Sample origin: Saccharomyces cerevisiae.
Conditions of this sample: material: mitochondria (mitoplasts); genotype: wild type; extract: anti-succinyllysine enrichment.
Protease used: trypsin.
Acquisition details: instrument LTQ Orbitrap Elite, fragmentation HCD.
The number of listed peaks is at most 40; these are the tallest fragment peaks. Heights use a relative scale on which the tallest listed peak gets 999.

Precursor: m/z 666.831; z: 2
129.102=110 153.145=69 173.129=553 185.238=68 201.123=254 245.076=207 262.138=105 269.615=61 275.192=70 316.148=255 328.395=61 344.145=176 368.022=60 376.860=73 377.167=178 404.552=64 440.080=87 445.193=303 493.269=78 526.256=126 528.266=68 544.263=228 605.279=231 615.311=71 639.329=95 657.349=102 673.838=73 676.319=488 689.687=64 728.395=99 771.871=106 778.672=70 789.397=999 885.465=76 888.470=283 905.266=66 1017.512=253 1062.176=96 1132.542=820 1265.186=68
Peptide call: DSIDIIDNTK[Succinyl]V
Match probability: 25%
Observed mass: 1331.647 Da
Annotation: 789.40 is y6, 676.32 is y5, 316.15 is b3, 1017.51 is y8, 544.26 is b5, 526.26 is b5-18, 657.35 is b6, 639.33 is b6-18, 885.47 is y7-17